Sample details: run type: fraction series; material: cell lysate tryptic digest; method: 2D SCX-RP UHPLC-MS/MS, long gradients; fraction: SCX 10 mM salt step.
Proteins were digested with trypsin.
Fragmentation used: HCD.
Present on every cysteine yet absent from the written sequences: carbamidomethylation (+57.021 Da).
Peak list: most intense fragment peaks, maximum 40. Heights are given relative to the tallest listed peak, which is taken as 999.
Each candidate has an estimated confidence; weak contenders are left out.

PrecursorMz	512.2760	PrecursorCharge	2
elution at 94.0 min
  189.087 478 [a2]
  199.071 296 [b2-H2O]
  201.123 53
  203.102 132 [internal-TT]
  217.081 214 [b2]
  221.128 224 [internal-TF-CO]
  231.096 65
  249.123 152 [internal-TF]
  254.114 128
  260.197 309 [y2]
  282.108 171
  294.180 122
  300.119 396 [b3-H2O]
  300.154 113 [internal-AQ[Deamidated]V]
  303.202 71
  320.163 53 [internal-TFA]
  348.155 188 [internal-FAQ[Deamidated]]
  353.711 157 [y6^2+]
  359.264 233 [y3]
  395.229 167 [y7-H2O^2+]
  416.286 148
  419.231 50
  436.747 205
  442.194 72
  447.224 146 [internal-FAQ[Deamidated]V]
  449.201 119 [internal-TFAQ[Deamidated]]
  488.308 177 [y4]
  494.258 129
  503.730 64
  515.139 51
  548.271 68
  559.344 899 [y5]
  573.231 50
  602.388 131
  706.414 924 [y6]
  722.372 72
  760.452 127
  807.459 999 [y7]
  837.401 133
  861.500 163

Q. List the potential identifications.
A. DTTFAQ[Deamidated]VLK, confident, 99%

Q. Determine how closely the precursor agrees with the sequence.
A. Calc. m/z 512.2715, error +8.8 ppm.

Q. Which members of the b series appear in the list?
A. b2.

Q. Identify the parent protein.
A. CCR4-NOT transcription complex subunit 9 (CNOT9, Q92600), residues 259 to 267.

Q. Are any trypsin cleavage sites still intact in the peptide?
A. Zero.